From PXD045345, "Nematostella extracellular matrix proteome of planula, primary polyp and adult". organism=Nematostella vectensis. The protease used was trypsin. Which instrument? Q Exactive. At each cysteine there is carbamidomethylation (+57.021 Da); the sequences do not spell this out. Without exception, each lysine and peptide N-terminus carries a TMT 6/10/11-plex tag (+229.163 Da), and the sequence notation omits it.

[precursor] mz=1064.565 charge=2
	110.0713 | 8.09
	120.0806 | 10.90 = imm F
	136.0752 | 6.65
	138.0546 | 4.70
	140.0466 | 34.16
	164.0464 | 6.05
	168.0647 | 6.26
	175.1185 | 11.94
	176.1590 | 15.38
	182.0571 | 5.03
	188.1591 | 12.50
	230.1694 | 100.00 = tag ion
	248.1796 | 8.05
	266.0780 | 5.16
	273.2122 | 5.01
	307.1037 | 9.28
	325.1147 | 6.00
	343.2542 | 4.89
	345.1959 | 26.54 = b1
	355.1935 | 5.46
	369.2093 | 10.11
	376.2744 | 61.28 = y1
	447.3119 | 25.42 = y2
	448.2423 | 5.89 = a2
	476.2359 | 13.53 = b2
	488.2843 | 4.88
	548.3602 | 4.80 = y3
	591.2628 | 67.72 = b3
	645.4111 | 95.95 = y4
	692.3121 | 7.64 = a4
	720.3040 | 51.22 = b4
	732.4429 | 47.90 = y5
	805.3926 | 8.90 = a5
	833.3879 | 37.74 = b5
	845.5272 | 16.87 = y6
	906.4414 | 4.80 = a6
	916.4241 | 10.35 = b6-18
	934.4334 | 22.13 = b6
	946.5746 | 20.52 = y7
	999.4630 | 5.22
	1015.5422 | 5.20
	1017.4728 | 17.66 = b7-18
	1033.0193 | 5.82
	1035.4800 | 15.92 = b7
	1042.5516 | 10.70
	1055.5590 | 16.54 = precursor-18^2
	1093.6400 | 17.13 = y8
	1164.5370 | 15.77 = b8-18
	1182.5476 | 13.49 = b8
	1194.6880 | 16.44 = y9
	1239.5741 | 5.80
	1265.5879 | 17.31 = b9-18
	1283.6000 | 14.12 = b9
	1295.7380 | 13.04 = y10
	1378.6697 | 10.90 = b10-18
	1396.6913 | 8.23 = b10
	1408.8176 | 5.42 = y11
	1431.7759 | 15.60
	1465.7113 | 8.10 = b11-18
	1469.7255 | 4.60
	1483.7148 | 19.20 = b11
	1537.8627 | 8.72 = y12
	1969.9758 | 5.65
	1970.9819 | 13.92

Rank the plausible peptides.
DMDELTTFTLSPTAK (confidence 0.99)

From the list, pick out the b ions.
b1, b2, b3, b4, b5, b6, b7, b8, b9, b10 and b11.

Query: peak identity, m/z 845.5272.
m/z 845.5272 is y6: the last 6 residues (LSPTAK), charge 1+.

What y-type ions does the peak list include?
y1, y2, y3, y4, y5, y6, y7, y8, y9, y10, y11 and y12.